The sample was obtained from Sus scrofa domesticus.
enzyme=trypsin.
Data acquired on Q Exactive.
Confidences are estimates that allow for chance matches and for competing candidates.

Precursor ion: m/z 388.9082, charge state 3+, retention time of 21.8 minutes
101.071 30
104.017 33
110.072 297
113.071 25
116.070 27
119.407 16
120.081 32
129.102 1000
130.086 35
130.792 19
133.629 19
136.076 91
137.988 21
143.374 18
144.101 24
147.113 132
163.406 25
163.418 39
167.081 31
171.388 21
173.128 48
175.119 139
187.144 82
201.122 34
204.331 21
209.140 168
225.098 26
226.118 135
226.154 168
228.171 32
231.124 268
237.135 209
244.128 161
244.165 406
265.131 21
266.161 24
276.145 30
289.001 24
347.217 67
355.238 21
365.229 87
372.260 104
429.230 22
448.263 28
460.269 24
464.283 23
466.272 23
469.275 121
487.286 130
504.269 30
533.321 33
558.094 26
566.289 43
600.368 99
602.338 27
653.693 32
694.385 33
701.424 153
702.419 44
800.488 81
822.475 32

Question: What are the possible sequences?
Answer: VKHVTLDKPK
Certainty: 0.99

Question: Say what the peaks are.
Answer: 129.102: y(1)-H2O, 244.165: y(2), 110.072: immonium H, 226.154: y(2)-H2O, 701.424: y(6), 147.113: y(1), 487.286: y(4), 469.275: y(8)^2, 372.260: y(3), 600.368: y(5), 365.229: b(3), 800.488: y(7), 347.217: b(3)-H2O, 130.086: y(1)-NH3, 533.321: y(9)^2, 228.171: b(2), 460.269: y(8)-H2O^2

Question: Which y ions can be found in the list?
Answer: y1, y2, y3, y4, y5, y6, y7, y8 and y9.

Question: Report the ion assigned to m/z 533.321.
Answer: What appears at m/z 533.321 is y(9)^2, namely the last 9 residues (KHVTLDKPK), charge 2+.